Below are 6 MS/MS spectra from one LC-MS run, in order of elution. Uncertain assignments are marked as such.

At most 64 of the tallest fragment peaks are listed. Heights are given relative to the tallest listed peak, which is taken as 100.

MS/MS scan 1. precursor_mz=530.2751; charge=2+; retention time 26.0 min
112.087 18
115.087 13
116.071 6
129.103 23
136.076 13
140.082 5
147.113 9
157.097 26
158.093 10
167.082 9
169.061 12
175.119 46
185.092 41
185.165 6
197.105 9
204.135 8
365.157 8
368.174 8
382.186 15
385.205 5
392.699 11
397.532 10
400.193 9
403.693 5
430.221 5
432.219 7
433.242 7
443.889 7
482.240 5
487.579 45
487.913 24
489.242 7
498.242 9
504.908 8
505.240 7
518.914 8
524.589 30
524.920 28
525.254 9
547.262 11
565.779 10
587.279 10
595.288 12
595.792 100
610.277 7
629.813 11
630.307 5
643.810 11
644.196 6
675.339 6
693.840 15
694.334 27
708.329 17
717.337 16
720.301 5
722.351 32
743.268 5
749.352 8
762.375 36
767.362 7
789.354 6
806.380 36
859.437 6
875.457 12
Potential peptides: {"(ac)-AAISNQTNAK": "75%"}
Annotation:
- b2, 185.092
- y7, 762.375
- a2, 157.097
- y1-H2O, 129.103
- y8, 875.457
- y1, 147.113
- b2-H2O, 167.082
- y4, 433.242
- b6-NH3, 610.277
- y6, 675.339
- b4, 385.205

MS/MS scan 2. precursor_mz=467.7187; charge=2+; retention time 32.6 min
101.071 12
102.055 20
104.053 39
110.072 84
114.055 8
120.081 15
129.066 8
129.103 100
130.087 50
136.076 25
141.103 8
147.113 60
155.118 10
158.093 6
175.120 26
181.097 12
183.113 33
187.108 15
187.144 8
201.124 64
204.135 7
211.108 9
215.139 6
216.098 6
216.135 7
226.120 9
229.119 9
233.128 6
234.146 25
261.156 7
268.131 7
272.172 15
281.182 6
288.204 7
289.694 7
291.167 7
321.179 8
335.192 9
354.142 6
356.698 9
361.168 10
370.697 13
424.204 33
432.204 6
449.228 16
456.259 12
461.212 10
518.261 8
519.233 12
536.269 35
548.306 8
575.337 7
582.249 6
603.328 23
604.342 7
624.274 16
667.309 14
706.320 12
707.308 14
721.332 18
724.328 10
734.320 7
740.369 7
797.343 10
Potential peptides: {"D(-h2o)LGMSNTSK": "85%"}
Error: +0.3 ppm; Residues whose order the peaks leave open: D1-L2, S5-N6
Annotation:
- y1-H2O, 129.103
- y1, 147.113
- y1-NH3, 130.087
- M immonium, 104.053
- y5, 536.269
- a2, 183.113
- y2, 234.146
- y6, 667.309
- y7-NH3, 707.308
- y7-H2O, 706.320
- y7, 724.328
- y3, 335.192
- b2, 211.108
- y5-H2O, 518.261
- b3, 268.131
- y2-H2O, 216.135
- y4-NH3, 432.204

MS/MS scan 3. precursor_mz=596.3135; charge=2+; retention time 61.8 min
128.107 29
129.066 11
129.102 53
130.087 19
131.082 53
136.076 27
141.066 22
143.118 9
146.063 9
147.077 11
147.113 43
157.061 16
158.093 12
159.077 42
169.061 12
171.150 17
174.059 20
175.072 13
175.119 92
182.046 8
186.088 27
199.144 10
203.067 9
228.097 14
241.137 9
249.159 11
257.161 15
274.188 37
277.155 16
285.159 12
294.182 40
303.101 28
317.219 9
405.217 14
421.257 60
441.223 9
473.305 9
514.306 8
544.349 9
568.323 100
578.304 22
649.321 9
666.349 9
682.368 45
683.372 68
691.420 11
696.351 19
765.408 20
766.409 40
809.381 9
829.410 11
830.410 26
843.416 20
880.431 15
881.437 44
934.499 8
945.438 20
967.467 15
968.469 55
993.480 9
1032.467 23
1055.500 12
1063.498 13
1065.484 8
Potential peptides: {"ANADQFAGVGIK as its M+1 isotope": "90%"}
Residues whose order the peaks leave open: A1-N2, D4-Q5, G8-V9, G10-I11
Annotation:
- y1-H2O, 129.102
- y1, 147.113
- b2, 186.088
- y1-NH3, 130.087
- a2, 158.093
- b2-NH3, 169.061
- y7, 691.420
- y3, 317.219
- y5, 473.305
- y6, 544.349
- y9, 934.499

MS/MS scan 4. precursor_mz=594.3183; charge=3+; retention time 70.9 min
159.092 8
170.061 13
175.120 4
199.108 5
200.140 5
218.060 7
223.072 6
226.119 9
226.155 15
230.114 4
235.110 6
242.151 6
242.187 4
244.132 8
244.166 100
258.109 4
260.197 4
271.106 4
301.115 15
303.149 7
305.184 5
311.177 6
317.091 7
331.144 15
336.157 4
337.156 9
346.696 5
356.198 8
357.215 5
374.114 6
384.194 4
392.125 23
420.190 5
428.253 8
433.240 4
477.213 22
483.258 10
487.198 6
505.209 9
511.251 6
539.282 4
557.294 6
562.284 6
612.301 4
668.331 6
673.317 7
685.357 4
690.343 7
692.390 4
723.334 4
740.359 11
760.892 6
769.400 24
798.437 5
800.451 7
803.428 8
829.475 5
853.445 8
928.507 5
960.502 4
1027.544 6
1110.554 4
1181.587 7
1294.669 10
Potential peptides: {"DKD(-h2o)GITQLQEALKDPK": "45%", "D(-h2o)KDGITQLQEALKDPK": "35%", "DKDGIT(-h2o)QLQEALKDPK": "5%"}
The fragments leave the site open.
Annotation for the leading candidate:
- y2, 244.166
- b14++, 769.400
- y2-H2O, 226.155
- b7, 740.359
- a5, 483.258
- b12, 1294.669
- b2-H2O, 226.119
- b2, 244.132
- int. ALKD, 428.253
- b8, 853.445
- y7, 800.451
- b11, 1181.587
- b14-NH3++, 760.892
- b5, 511.251
- int. LKD, 357.215
- y8, 928.507
- b6, 612.301
- y12++, 692.390
- b7-NH3, 723.334
- b10, 1110.554

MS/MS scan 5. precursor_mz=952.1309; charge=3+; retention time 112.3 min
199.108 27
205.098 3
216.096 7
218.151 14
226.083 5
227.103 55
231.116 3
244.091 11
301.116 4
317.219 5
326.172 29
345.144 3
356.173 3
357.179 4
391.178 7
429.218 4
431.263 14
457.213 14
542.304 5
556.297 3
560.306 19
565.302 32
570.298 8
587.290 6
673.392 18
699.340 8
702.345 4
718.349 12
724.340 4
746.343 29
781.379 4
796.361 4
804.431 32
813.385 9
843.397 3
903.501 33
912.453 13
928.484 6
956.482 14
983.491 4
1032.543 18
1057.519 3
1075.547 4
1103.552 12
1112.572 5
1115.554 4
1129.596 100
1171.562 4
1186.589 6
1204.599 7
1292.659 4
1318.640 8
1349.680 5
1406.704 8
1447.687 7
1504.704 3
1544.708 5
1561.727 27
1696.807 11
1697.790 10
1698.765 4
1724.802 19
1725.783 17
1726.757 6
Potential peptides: {"FGWFAHPIFTNEGGYPEVMIENVAK as its M+1 isotope": "99%"}
Residues whose order the peaks leave open: F1-G2, F4-H6, A24-K25
Annotation:
- y10, 1129.596
- int. PE, 227.103
- y8, 903.501
- y7, 804.431
- y10++, 565.302
- int. PEV, 326.172
- b6, 746.343
- b14, 1561.727
- int. PE-CO, 199.108
- b15, 1724.802
- y5, 560.306
- y6, 673.392
- y9, 1032.543
- b8, 956.482
- int. PEVM, 457.213
- y2, 218.151
- y4, 431.263
- a6, 718.349
- b9, 1103.552
- a15, 1696.807
- int. PEVMI, 570.298
- b11, 1318.640
- int. PEVMIE, 699.340
- y13, 1406.704
- int. TN, 216.096
- b3, 391.178
- b10, 1204.599
- b12, 1447.687
- b10-H2O, 1186.589
- a8, 928.484
- y10-NH3, 1112.572
- b14-NH3, 1544.708
- y3, 317.219
- y12, 1349.680
- int. PIFTNE, 702.345
- int. IEN, 357.179
- int. NEG, 301.116
- b12++, 724.340
- y11, 1292.659
- b7, 843.397
- b2, 205.098
- int. TNE, 345.144
- int. FAH, 356.173
- b13, 1504.704
- int. VM, 231.116
- y10-H2O++, 556.297

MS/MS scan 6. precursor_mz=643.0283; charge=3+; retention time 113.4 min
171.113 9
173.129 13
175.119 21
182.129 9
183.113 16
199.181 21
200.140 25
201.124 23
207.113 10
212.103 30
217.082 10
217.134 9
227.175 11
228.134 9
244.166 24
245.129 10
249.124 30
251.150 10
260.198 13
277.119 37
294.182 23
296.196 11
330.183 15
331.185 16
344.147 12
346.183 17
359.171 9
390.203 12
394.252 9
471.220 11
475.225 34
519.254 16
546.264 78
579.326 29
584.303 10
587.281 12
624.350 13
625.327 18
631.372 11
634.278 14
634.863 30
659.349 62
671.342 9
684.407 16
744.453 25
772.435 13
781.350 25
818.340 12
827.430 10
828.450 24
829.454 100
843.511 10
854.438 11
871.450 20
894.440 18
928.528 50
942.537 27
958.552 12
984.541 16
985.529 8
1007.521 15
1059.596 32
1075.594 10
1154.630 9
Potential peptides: {"ISLSPTTGNLLGLLAENGR as its M+1 isotope": "99%"}
Residues whose order the peaks leave open: I1-S2, L3-N9, N17-G18
Annotation:
- y8, 829.454
- y5, 546.264
- y6, 659.349
- y4, 475.225
- y9, 942.537
- b2, 201.124
- y1, 175.119
- b9, 871.450
- y3, 346.183
- b2-H2O, 183.113
- b10, 984.541
- y6++, 330.183
- a2, 173.129
- y7, 772.435
- int. PTTGN, 471.220
- b3-H2O, 296.196
- b9-NH3, 854.438
- int. PTTGNL, 584.303
- b12, 1154.630

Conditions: Sample species: Bombyx mori. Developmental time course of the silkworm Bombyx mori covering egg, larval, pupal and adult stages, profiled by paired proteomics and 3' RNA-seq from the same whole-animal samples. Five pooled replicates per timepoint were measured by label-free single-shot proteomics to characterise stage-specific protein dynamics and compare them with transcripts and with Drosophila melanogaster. Recorded for this sample: material: whole animal; time: pupa, day 3 post-pupation; stage: pupa. The enzyme used for digestion was trypsin. Recorded with HCD fragmentation (instrument: Orbitrap Exploris 480).